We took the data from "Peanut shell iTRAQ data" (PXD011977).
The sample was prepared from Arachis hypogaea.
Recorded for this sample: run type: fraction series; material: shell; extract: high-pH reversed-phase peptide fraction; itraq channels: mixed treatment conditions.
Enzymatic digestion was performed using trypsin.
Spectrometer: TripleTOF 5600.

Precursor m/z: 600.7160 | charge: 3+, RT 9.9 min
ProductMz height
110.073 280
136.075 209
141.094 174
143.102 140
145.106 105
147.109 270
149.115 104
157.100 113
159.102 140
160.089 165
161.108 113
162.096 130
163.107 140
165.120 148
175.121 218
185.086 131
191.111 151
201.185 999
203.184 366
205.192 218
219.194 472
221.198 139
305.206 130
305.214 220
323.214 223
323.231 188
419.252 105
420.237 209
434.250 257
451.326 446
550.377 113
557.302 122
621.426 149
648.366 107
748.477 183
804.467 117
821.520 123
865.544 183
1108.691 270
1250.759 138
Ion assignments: y1 +K[+304.2054] 451.326, y2 +V 550.377, y3 +A 621.426, y5 +EA 821.520, b1 +[+304.2054]-E 434.250, b4 +K[+304.2054]IE 1108.691, b6 +AA 1250.759, y5-NH3 804.467, intact tag 305.214
ID: [+304.2054]-EK[+304.2054]IEAAVK[+304.2054] - 99%
Molecular formula: C60[13C]21H142N19[15N]3O22
Calculated mass: 1799.1285 Da
Matched intensity: 22%
Precursor neutral mass: 1799.126 Da
Order not fixed by the main ion series: K2-I3